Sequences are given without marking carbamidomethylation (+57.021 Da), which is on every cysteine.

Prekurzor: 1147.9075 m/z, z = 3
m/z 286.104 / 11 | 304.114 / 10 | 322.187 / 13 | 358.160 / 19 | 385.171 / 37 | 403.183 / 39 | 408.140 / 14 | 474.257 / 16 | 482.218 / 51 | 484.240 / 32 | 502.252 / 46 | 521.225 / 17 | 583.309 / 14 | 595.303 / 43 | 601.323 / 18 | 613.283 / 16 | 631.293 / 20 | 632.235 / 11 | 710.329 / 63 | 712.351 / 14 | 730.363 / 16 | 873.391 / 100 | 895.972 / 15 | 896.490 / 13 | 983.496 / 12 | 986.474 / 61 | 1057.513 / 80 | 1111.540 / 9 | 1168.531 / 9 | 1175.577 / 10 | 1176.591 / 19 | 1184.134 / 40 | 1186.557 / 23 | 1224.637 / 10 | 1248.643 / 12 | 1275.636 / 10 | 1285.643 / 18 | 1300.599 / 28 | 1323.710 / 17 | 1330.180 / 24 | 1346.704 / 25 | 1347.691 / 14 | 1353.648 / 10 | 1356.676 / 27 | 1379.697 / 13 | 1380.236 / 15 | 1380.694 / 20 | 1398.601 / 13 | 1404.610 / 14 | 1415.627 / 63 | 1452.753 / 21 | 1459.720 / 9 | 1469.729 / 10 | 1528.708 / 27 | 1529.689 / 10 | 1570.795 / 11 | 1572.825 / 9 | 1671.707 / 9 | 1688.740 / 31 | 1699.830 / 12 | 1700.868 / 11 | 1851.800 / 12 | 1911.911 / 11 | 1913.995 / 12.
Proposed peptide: LDEYYVYEPLTAATLETIASSQSLETSYKR
Probability: 0.90
Modified residues: none
Precursor mass error: +3.8 ppm
Matched intensity: 19%
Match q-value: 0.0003
Source protein: Conserved hypothetical protei (Esi_0148_0061, D8LFF0)
Location: 99-128
Neutral mass: 3440.701 Da
Order not shown by the fragments: L1-E3, P9-A13, T14-L15, T17-I18, S20-Q22, L24-R30
Ions assigned: [(358.160, "b3"), (521.225, "b4"), (896.490, "y7"), (983.496, "y8"), (1184.134, "y22^2"), (1248.643, "y23^2"), (1285.643, "y11"), (1330.180, "y24^2"), (1356.676, "y12"), (1379.697, "y25^2"), (1452.753, "y13-17"), (1528.708, "b13"), (1570.795, "y14"), (1699.830, "y15"), (1913.995, "y17")]

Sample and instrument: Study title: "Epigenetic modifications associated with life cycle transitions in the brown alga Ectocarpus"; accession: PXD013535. The sample material stems from Ectocarpus siliculosus. Sample details: strain: Ec32; material: histones from isolated nuclei; extract: acid-extracted histones, SDS-PAGE gel band, protease digest. Enzyme: trypsin. Instrument used: Q Exactive HF-X. Fragmentation used: HCD.